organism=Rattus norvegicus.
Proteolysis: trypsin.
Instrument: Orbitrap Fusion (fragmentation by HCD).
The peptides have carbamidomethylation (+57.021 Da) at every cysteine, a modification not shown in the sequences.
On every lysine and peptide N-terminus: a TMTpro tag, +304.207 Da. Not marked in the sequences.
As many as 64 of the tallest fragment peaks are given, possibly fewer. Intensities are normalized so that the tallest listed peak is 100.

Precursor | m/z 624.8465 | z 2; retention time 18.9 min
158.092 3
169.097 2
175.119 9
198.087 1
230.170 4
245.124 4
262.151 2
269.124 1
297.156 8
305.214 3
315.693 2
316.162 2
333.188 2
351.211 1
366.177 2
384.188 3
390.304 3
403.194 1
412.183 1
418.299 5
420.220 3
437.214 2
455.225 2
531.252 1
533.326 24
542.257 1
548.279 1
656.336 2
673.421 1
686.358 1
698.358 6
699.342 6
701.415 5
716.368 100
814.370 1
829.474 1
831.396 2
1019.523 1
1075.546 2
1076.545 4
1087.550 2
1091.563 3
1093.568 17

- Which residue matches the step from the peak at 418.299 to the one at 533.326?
  They sit 115.027 apart, and that matches aspartate (D) (residue mass 115.027).

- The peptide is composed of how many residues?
  Residues: 9.

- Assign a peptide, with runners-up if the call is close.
  LDPAQSASR
Reliability: very strong, 99%

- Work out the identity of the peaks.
  158.092 y1-NH3, 169.097 internal PA, 175.119 y1, 245.124 y2-NH3, 262.151 y2, 297.156 internal PAQ, 305.214 tag ion, 316.162 y3-NH3, 333.188 y3, 384.188 internal PAQS, 390.304 a1, 403.194 y4-NH3, 412.183 internal DPAQ, 418.299 b1, 420.220 y4, 455.225 internal PAQSA, 531.252 y5-NH3, 533.326 b2, 542.257 internal PAQSAS, 548.279 y5, 673.421 a4, 698.358 y7-H2O, 699.342 y7-NH3, 701.415 b4, 716.368 y7, 814.370 y8-NH3, 829.474 b5, 831.396 y8